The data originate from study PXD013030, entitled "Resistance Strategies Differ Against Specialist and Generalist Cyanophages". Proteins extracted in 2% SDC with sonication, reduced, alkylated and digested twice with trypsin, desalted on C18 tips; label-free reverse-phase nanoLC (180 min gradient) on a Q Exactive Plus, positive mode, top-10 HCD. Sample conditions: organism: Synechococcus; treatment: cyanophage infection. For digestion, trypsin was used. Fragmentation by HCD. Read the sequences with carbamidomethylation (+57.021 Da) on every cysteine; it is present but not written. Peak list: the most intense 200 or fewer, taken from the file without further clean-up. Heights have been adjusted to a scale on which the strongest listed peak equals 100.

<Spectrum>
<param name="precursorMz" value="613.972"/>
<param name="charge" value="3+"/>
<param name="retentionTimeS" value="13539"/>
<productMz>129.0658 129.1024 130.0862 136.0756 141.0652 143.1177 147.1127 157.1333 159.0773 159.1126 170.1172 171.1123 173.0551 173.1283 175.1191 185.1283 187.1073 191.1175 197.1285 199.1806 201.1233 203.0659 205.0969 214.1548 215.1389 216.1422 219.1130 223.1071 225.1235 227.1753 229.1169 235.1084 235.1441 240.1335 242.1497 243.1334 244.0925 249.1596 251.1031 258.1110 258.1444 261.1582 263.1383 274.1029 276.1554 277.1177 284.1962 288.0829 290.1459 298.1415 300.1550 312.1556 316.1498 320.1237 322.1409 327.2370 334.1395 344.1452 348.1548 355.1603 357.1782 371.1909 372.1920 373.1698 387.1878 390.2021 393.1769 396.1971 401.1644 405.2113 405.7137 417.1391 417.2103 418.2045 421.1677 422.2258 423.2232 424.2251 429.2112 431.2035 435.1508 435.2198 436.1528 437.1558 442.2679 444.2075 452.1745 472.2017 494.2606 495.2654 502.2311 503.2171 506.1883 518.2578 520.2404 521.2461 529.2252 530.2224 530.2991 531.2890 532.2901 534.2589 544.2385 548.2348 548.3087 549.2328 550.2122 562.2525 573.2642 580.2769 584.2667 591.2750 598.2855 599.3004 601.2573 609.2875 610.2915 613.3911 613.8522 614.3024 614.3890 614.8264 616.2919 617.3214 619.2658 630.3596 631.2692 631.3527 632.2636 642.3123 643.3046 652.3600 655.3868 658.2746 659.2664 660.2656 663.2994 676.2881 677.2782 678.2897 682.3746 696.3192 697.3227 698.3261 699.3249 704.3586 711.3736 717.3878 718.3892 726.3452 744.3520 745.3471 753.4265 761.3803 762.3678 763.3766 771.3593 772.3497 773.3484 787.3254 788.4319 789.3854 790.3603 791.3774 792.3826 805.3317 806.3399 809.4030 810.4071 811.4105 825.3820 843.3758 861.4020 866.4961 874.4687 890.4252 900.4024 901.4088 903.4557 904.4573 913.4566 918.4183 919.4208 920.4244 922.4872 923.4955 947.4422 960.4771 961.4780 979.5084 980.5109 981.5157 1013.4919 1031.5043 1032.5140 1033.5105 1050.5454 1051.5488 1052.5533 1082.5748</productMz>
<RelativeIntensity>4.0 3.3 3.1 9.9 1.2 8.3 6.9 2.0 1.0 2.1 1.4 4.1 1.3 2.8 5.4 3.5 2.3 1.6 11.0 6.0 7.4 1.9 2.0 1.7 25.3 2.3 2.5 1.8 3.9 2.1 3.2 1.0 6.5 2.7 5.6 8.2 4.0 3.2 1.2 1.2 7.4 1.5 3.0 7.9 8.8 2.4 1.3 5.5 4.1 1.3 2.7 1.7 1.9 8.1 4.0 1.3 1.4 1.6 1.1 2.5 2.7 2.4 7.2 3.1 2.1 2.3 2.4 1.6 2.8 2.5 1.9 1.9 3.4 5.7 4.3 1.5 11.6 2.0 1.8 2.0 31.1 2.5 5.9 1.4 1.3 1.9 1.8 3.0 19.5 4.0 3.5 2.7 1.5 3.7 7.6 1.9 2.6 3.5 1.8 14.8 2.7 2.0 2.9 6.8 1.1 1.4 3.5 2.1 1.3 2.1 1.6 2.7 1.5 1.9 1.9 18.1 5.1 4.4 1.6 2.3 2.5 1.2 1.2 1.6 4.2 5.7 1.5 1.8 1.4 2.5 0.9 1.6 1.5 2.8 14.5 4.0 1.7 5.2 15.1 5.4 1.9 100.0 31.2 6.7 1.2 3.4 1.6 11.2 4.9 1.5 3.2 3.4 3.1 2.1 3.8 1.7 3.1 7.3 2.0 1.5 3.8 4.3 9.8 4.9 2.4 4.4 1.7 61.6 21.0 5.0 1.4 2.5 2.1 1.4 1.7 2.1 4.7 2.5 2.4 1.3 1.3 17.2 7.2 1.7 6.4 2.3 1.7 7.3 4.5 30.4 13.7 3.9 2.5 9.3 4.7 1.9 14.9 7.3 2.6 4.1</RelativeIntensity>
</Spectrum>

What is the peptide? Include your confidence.
#1 EIFGDDIAGLISDAFEK (99%)

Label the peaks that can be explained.
696.3192 y6; 809.4030 y7; 697.3227 y6 M+1; 435.1508 internal-FGDD; 979.5084 y9; 215.1389 a2; 810.4071 y7 M+1; 494.2606 y4; 609.2875 y5; 918.4183 b9; 677.2782 b6; 1050.5454 y10; 659.2664 b6-H2O; 980.5109 y9 M+1; 423.2232 y3; 790.3603 b7; 1031.5043 b10; 276.1554 y2; 143.1177 internal-GL-CO; 243.1334 b2; 320.1237 internal-FGD; 274.1029 internal-SDA; 258.1444 y2-H2O; 201.1233 internal-IS; 772.3497 b7-H2O; 1051.5488 y10 M+1; 372.1920 b3-H2O; 919.4208 b9 M+1; 147.1127 y1; 698.3261 y6 M+2; 922.4872 y8; 199.1806 internal-LI-CO; 436.1528 internal-FGDD M+1; 242.1497 internal-IAG; 288.0829 internal-GDD; 610.2915 y5 M+1; 811.4105 y7 M+2; 900.4024 b9-H2O; 1032.5140 b10 M+1; 171.1123 internal-GL; 660.2656 b6-H2O M+1; 129.0658 internal-AG; 495.2654 y4 M+1; 225.1235 b2-H2O; 981.5157 y9 M+2; 762.3678 a7; 185.1283 internal-IA; 129.1024 y1-H2O; 229.1169 internal-DI; 130.0862 y1-NH3; 544.2385 b5-H2O; 401.1644 internal-GDDI; 173.1283 internal-IS-CO; 300.1550 internal-DIA; 357.1782 internal-DIAG; 591.2750 y5-H2O; 1052.5533 y10 M+2; 219.1130 internal-AF; 901.4088 b9-H2O M+1; 405.2113 y3-H2O; 1013.4919 b10-H2O; 277.1177 internal-FE; 923.4955 y8 M+1; 216.1422 a2 M+1; 390.2021 b3; 861.4020 b8; 890.4252 a9; 227.1753 internal-LI; 387.1878 internal-ISDA; 562.2525 b5; 773.3484 b7-H2O M+1; 534.2589 a5; 424.2251 y3 M+1; 157.1333 internal-IA-CO; 205.0969 internal-FG; 316.1498 internal-ISD; 1033.5105 b10 M+2; 203.0659 internal-SD; 429.2112 b4-H2O; 920.4244 b9 M+2; 763.3766 a7 M+1; 191.1175 internal-AF-CO; 344.1452 internal-DDI; 396.1971 y7-H2O++; 261.1582 internal-IF; 334.1395 internal-DAF; 437.1558 internal-FGDD M+2; 284.1962 internal-GLI; 298.1415 internal-ISD-H2O; 173.0551 internal-GD; 699.3249 y6 M+3; 348.1548 internal-AFE
Likely co-fragmented peptide: YVSYALLAGDASVLQDR [z=3] - 175.1191 y1; 263.1383 b2; 290.1459 y2; 418.2045 y3; 531.2890 y4; 584.2667 b5; 630.3596 y5; 717.3878 y6; 903.4557 y8; 960.4771 y9